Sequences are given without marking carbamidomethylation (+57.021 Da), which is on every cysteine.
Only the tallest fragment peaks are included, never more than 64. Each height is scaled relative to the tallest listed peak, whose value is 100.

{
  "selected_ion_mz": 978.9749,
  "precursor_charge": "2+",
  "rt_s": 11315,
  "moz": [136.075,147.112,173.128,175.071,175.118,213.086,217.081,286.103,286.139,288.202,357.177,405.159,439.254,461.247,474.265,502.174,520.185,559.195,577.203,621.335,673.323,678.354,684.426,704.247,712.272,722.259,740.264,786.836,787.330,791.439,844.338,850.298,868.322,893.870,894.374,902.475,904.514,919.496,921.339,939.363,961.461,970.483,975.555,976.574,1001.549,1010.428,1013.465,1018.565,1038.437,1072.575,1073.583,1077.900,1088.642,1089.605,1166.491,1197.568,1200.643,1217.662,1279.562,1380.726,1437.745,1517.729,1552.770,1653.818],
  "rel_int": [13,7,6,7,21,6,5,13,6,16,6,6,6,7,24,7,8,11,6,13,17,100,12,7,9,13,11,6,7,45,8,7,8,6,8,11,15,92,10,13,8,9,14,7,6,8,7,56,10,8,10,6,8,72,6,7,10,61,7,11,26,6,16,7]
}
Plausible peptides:
1. SSETDGYQAVQIGFGEIR (very likely)
Formula: C84H129N23O31
Error: +6.5 ppm
Explained intensity: 77%
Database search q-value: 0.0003
Precursor neutral mass: 1955.935 Da
Interpreted peaks:
175.12	y1
288.20	y2
474.27	y4
621.34	y5
678.35	y6
791.44	y7
919.50	y8
1018.57	y9
1089.61	y10
1217.66	y11
1380.73	y12
1437.75	y13
1552.77	y14
1653.82	y15
175.07	b2
405.16	b4
520.19	b5
577.20	b6
740.26	b7
868.32	b8
939.36	b9
1038.44	b10
1166.49	b11
1279.56	b12
902.48	y8-NH3
1001.55	y9-NH3
1072.58	y10-NH3
1200.64	y11-NH3
286.10	b3-H2O
502.17	b5-H2O
559.20	b6-H2O
722.26	b7-H2O
712.27	a7
217.08	internal SE
136.08	Y immonium
1073.58	y10-NH3 isotope

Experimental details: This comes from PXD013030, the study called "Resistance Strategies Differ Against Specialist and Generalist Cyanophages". Sample details: organism: Synechococcus; treatment: cyanophage infection. For digestion, trypsin was used. Setup: Q Exactive, HCD.